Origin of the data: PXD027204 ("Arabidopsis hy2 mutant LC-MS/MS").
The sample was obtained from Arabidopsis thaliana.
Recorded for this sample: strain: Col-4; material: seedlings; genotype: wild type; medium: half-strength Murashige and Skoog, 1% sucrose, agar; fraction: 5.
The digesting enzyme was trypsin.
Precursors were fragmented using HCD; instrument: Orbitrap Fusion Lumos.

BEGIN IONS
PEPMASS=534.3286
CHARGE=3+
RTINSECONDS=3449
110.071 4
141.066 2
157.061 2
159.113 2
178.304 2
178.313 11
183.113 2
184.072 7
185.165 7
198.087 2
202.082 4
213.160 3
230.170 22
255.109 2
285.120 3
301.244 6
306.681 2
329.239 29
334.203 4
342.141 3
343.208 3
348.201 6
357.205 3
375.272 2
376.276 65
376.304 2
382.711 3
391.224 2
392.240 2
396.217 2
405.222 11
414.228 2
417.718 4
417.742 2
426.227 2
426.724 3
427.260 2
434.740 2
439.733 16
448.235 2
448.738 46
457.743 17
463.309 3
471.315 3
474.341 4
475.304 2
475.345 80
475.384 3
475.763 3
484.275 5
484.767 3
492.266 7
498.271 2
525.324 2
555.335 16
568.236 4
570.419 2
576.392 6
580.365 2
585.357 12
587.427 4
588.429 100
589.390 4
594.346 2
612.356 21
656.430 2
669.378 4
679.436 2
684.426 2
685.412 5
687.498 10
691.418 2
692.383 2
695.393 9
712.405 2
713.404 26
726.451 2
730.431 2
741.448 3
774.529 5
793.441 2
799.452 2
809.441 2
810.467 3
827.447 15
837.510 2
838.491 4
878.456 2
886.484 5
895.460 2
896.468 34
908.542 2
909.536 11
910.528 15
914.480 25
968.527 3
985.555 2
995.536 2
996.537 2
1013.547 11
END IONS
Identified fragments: y1 +K(tmt) (376.276), y2 +V (475.345), y3 +L (588.429), y4 +V (687.498), y5 +S (774.529), b1 +(tmt)-V (329.239), b3 +PE (555.335), b4 +G (612.356), b5 +T (713.404), b6 +N (827.447), b7 +S (914.480), b8 +V (1013.547), y3-H2O (570.419), b4-H2O (594.346), b5-H2O (695.393), b6-H2O (809.441), b7-H2O (896.468), b8-H2O (995.536), a1 (301.244), a5 (685.412), a6 (799.452), a7 (886.484), a8 (985.555), int NS-H2O (184.072), int VL-CO (185.165), int NS (202.082), int VL (213.160), tag ion (230.170), b8-H2O isotope (996.537)
Rank 1: (tmt)-VPEGTNSVLVK(tmt)
Conf.: 99%
Competing matches: nothing close
Theoretical neutral mass: 1599.9602 Da
Intensity explained: 62%
Backbone bonds with an ion: 9 of 10